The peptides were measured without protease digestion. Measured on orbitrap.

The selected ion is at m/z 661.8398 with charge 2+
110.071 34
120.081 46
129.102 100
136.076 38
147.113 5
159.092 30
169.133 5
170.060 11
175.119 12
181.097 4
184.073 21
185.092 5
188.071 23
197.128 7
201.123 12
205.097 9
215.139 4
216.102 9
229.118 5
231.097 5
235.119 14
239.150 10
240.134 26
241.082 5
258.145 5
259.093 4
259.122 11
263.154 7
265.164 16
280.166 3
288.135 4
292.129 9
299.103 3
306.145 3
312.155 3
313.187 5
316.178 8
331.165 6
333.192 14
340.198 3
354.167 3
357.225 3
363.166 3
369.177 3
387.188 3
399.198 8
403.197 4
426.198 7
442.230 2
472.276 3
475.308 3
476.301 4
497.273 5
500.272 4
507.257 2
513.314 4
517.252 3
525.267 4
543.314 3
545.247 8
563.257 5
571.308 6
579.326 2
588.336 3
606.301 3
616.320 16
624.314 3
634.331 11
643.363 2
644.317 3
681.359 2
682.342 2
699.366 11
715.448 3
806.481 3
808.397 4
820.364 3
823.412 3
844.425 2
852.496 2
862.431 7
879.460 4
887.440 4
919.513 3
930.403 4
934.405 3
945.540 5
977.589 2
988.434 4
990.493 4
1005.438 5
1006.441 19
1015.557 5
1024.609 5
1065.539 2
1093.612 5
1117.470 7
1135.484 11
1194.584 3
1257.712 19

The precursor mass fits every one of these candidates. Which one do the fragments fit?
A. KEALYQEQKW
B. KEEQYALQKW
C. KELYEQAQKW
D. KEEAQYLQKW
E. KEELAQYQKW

E - KEELAQYQKW.

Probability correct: 99%
Interpreted peaks: 136.076 immonium Y, 159.092 immonium W, 205.097 y1, 240.134 b2-H2O, 258.145 b2, 313.187 internal LAQ, 333.192 y2, 363.166 internal AQY, 369.177 b3-H2O, 387.188 b3, 442.230 internal ELAQ, 472.276 a4, 500.272 b4, 543.314 a5, 571.308 b5, 606.301 y4-H2O, 624.314 y4, 681.359 b6-H2O, 682.342 b6-NH3, 699.366 b6, 823.412 y6, 844.425 b7-H2O, 862.431 b7, 990.493 b8, 1065.539 y8, 1194.584 y9